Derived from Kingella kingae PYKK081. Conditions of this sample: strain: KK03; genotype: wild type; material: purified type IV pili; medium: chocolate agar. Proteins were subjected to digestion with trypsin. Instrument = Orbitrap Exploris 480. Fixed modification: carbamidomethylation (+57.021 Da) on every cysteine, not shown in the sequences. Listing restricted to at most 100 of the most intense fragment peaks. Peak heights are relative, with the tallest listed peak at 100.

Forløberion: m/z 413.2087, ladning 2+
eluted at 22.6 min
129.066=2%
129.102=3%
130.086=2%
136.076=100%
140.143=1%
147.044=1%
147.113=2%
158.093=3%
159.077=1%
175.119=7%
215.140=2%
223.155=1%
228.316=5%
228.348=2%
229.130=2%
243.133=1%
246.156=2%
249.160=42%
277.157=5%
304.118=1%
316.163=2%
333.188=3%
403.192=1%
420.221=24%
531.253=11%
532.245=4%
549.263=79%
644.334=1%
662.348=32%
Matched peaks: 175.12: y1 | 246.16: y2 | 333.19: y3 | 420.22: y4 | 549.26: y5 | 662.35: y6 | 277.16: b2 | 158.09: y1-NH3 | 229.13: y2-NH3 | 316.16: y3-NH3 | 403.19: y4-NH3 | 531.25: y5-H2O | 644.33: y6-H2O | 249.16: a2 | 159.08: int SA | 215.14: int LE-CO | 243.13: int LE | 136.08: immonium Y
Top hit: YLESSAR - 0.99
PTMs: none
Elemental formula: C35H56N10O13
Calculated mass: 824.4028 Da
Mass error: +0.0 ppm
Intensity explained: 93%
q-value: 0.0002
Source protein: ATP synthase subunit c (atpE, A0AAX2J2X2)
Protein positions: 30-36
Taxon: Kingella kingae
Measured neutral mass: 824.403 Da